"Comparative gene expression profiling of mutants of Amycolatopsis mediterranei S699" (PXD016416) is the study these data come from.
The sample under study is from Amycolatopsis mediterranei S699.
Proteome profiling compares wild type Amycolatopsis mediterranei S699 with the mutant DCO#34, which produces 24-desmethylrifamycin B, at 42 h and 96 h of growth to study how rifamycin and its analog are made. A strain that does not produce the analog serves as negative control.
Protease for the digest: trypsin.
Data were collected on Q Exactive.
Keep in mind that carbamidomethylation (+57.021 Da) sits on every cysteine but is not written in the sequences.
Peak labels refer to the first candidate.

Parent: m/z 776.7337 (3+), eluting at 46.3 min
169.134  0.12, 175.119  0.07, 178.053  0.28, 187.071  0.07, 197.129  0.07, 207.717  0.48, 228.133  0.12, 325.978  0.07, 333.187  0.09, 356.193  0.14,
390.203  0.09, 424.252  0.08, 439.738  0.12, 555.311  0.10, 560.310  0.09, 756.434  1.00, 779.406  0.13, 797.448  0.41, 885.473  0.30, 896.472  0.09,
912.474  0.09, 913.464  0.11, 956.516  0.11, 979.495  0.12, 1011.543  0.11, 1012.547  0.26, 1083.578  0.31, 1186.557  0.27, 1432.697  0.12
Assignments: y(1) +R 175.119, y(3) +SA 333.187, y(5) +QV 560.310, y(7) +PV 756.434, y(8) +E 885.473, y(9) +A 956.516, y(11) +DD 1186.557, y(13) +FV 1432.697, b(2) +VQ 228.133, b(10) 896.472, b(9)-H2O 779.406, PV-CO internal 169.134, DA internal 187.071, PV internal 197.129, PVQV internal 424.252
Assignment: VQGTPAAATVFVDDAEPVQVSAR [90%]
Modified residues: none; Formula: C101H162N28O35; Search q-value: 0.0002; Observed mass: 2327.179 Da; Order not fixed by the main ion series: V1-Q2, G3-V10, F11-V12, P17-V18, Q19-V20, S21-A22
Probably mixed in: IGGQLAVDPSEVLPR, 2+, precursor 775.93. Ions: b(4) 356.193, y(7) 797.448, y(8) 912.474, y(9) 1011.543